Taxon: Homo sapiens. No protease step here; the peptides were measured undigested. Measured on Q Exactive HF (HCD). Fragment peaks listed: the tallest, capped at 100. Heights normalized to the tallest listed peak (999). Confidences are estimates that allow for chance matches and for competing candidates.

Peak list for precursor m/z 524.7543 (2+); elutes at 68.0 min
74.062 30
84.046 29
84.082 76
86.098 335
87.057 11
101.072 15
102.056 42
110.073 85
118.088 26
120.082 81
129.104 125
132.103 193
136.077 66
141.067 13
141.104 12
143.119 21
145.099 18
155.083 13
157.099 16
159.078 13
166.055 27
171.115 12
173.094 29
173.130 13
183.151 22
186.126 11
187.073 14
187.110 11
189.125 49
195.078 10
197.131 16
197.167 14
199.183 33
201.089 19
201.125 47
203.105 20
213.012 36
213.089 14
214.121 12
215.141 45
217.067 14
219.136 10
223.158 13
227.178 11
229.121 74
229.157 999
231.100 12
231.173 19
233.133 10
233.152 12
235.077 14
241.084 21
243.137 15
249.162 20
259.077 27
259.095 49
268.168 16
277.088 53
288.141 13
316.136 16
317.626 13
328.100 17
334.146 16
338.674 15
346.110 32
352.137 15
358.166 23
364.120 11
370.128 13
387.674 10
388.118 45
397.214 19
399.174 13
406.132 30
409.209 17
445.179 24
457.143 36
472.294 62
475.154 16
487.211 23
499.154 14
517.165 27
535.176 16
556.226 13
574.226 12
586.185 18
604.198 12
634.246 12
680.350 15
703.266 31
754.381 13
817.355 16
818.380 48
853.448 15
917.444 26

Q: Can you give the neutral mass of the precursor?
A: That works out to 1047.494 Da: (m/z − 1.00728) × 2.

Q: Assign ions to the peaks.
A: 132.103 is y1 +L, 229.157 is y2 +P, 229.121 is b2 +VE, 358.166 is b3 +E, 487.211 is b4 +E, 634.246 is b5 +M[Oxidation], 703.266 is b6-H2O, 201.125 is a2, 187.110 is internal SV, 197.131 is internal VP, 217.067 is internal M[Oxidation]S-H2O, 231.100 is internal EE-CO, 235.077 is internal M[Oxidation]S, 241.084 is internal EE-H2O, 259.077 is internal EM[Oxidation]-H2O, 259.095 is internal EE, 277.088 is internal EM[Oxidation], 316.136 is internal M[Oxidation]SV-H2O, 334.146 is internal M[Oxidation]SV, 346.110 is internal EM[Oxidation]S-H2O, 364.120 is internal EM[Oxidation]S, 388.118 is internal EEM[Oxidation]-H2O, 406.132 is internal EEM[Oxidation], 535.176 is internal EEEM[Oxidation], 84.046 is immonium E-H2O, 86.098 is immonium L/I, 102.056 is immonium E

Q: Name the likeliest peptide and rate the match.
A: VEEEM[Oxidation]SVPL 0.99